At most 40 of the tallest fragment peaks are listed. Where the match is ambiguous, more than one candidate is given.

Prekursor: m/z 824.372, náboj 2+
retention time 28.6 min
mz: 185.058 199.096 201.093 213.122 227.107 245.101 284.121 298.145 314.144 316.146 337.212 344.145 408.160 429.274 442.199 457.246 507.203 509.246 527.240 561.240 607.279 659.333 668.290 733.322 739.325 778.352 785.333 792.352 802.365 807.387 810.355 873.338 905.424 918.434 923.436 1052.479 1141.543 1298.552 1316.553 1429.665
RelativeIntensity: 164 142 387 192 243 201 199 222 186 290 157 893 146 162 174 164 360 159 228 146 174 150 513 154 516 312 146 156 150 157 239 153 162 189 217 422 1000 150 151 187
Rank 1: DDLYPDTAGPEAALEA, 90%
Modifications: none
Molecular formula: C71H106N16O29
Neutral mass: 1646.729 Da
Residues whose order the peaks leave open: D1-L3, P5-A13, E15-A16
Ions assigned: 316.15 a3, 344.15 b3, 507.20 b4, 1141.54 y12, 1298.55 b13-H2O, 1316.55 b13, 1429.67 b14

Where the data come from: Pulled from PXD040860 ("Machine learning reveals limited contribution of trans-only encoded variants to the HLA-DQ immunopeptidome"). This sample is of Homo sapiens origin. Experimental condition: run type: fraction series; strain: IHW09052; material: HLA-homozygous B lymphoblastoid cells; medium: RPMI with 15% fetal bovine serum and sodium pyruvate; extract: HLA-DQ-bound peptides (SPVL3 antibody affinity eluate); fraction: RP-HPLC fraction 22. The peptides went into the measurement without being digested by a protease. The experiment used TripleTOF 5600 as its mass spectrometer.